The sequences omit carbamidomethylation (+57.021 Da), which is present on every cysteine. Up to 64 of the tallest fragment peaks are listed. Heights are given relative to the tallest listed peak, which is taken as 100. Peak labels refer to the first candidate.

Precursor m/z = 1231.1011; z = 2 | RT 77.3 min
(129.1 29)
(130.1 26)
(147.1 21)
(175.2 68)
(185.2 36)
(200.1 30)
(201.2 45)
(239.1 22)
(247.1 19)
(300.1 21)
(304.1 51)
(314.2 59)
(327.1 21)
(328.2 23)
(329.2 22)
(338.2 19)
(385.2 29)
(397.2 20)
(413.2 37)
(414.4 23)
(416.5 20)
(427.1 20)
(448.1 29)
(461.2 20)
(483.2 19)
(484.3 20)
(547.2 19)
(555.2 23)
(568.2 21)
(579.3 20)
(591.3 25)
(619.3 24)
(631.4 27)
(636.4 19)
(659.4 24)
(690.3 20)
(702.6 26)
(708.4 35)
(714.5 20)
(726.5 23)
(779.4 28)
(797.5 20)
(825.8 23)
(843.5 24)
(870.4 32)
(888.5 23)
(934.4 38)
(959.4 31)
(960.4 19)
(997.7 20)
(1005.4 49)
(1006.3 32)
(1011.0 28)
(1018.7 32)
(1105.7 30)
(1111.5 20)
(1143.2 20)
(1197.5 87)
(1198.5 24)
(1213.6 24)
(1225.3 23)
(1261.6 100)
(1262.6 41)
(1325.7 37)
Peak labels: {"1261.6": "y11+", "175.2": "y1+", "314.2": "b3+", "304.1": "y2+", "201.2": "b2+", "1262.6": "y11+ isotope", "934.4": "y8+", "413.2": "b4+", "959.4": "b9+", "385.2": "a4+", "631.4": "y11++ or a6+", "619.3": "y5+", "843.5": "b8-NH3+", "659.4": "b6+", "484.3": "a5+", "1111.5": "b11-H2O+", "960.4": "b9+ isotope"}
Proposed peptide: AEIVVM[Oxidation]SNVLGAPETPAM[Oxidation]SLDER [probable]
Error: +0.0 ppm
Cleavages seen: 10 of 22
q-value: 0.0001
Protein match: N5-carboxyaminoimidazole ribonucleotide synthase (purK, I7FHE6)
Protein's organism: Mycolicibacterium smegmatis
Measured neutral mass: 2460.188 Da
Residues whose order the peaks leave open: A1-E2, V5-M6, S7-V9, L10-A12, P13-T15, P16-M18, S19-D21

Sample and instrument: Taxonomy: Mycolicibacterium smegmatis. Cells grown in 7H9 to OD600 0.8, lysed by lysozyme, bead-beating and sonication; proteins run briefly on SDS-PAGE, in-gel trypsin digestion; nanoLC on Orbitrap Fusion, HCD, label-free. Digestion of the proteins employed trypsin. Instrument used: Orbitrap Fusion. Fragments were measured at unit resolution, so match them within 0.5 m/z.